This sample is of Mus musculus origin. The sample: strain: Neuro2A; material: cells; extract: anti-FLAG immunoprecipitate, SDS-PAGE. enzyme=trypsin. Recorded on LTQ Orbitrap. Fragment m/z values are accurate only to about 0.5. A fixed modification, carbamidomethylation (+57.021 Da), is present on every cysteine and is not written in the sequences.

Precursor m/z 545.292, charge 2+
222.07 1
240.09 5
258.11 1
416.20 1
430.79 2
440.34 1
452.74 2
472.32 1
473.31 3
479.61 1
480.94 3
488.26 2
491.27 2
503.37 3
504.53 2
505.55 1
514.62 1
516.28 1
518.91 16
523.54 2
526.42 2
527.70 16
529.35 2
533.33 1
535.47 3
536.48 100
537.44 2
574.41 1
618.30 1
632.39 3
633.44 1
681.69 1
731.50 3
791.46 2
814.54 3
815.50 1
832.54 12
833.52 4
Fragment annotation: 240.09 -> b2-H2O; 480.94 -> y8++; 503.37 -> y4; 536.48 -> prec-H2O++; 632.39 -> y5; 633.44 -> y5 isotope; 731.50 -> y6; 832.54 -> y7; 833.52 -> y7 isotope
Putative peptide: EKTVENLEK
Confidence: high, 99%
Other candidates: none in contention
Modifications: none
Matched intensity: 64%
Bond coverage: 5 of 8
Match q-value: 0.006
Protein match: Cytosolic purine 5'-nucleotidase (Nt5c2, Q3V1L4)
Protein positions: 216-224
Taxon: Mus musculus
Neutral mass: 1088.569 Da
Order not shown by the fragments: N6-K9